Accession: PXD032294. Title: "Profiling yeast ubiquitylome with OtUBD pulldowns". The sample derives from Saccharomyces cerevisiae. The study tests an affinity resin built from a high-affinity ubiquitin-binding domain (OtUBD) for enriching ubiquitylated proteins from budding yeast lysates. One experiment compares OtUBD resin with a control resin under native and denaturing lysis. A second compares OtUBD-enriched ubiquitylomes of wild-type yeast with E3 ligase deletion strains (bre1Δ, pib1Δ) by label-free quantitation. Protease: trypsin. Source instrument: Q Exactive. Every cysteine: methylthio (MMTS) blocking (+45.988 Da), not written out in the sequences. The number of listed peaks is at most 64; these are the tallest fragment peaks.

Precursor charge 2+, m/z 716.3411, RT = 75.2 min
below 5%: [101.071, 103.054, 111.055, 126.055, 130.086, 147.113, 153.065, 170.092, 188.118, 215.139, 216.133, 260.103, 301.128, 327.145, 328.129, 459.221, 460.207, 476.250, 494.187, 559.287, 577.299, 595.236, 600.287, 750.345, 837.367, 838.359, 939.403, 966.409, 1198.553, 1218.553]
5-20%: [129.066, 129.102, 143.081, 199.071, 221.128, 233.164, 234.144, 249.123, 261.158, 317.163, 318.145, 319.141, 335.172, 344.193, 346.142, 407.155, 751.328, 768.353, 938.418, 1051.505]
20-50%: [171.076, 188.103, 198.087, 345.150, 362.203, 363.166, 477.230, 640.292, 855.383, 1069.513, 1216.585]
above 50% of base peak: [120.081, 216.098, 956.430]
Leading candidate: NTFLTSQYDQSK
Conf.: confident
Precursor mass error: -0.1 ppm; Intensity explained: 85%; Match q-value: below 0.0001; Taxon: Saccharomyces cerevisiae
Labelled peaks:
mz,ion
147.113,y1
234.144,y2
362.203,y3
477.230,y4
640.292,y5
768.353,y6
855.383,y7
956.430,y8
1069.513,y9
1216.585,y10
216.098,b2
363.166,b3
476.250,b4
577.299,b5
129.102,y1-H2O
130.086,y1-NH3
216.133,y2-H2O
344.193,y3-H2O
460.207,y4-NH3
750.345,y6-H2O
751.328,y6-NH3
837.367,y7-H2O
838.359,y7-NH3
939.403,y8-NH3
1051.505,y9-H2O
600.287,y10-NH3(2+)
198.087,b2-H2O
199.071,b2-NH3
346.142,b3-NH3
459.221,b4-NH3
559.287,b5-H2O
938.418,b8-NH3
188.103,a2
335.172,a3
215.139,int. LT
221.128,int. TF-CO
233.164,int. FL-CO
249.123,int. TF
261.158,int. FL
407.155,int. QYD
494.187,int. SQYD
101.071,imm Q
120.081,imm F